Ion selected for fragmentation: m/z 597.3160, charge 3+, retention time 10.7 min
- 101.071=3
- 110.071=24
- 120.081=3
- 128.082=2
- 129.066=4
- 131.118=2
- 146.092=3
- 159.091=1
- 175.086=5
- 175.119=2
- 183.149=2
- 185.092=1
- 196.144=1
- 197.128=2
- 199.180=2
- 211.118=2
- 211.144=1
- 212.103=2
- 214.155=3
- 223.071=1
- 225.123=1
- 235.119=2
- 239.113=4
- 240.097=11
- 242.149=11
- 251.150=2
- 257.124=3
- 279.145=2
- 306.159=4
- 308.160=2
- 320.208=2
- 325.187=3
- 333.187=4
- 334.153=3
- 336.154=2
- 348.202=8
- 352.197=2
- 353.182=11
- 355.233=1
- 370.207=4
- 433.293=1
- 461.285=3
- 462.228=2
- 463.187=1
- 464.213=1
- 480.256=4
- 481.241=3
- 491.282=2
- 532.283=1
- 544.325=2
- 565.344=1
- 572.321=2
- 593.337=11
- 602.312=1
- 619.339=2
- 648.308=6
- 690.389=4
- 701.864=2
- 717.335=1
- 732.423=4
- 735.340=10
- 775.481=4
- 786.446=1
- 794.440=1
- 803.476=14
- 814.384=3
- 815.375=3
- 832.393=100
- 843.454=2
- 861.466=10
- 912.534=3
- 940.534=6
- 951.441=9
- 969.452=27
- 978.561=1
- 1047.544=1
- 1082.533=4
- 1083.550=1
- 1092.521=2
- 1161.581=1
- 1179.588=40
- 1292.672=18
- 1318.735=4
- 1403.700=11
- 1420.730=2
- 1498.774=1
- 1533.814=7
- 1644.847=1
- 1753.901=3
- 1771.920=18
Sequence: QQLQLPLHPSWEASR
Confidence: 0.99
Alternatives: none
Modifications: none | Calculated mass: 1788.9271 Da | Precursor error: -0.5 ppm | Share of listed intensity explained: 76% | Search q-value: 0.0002 | Neutral mass: 1788.926 Da
Fragment ions: a1 = 101.07; imm. H = 110.07; imm. W = 159.09; y1 = 175.12; int(LP-CO) = 183.15; int(PS) = 185.09; int(LP) = 211.14; int(QL-CO) = 214.16; int(HP) = 235.12; b2-H2O = 239.11; b2-NH3 = 240.10; int(QL) = 242.15; int(LH) = 251.15; b2 = 257.12; y3 = 333.19; int(PLH) = 348.20; b3-H2O = 352.20; b3-NH3 = 353.18; int(LQL) = 355.23; b3 = 370.21; int(LPLH) = 461.29; y4 = 462.23; b4-H2O = 480.26; b4-NH3 = 481.24; int(PLHPS) = 532.28; b5-H2O = 593.34; y5 = 648.31; b6-H2O = 690.39; y12-H2O^2+ = 701.86; y6-H2O = 717.34; y6 = 735.34; b7-H2O = 803.48; y7-H2O = 814.38; y7 = 832.39; b8-H2O = 940.53; y8-H2O = 951.44; y8 = 969.45; y9 = 1082.53; y10-H2O = 1161.58; y10 = 1179.59; y11 = 1292.67; y12-NH3 = 1403.70; y12 = 1420.73; y13 = 1533.81; y14-NH3 = 1644.85

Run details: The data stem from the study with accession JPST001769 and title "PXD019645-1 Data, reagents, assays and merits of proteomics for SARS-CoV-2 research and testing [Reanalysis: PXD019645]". enzyme=trypsin. Analysis was carried out on Orbitrap Fusion Lumos.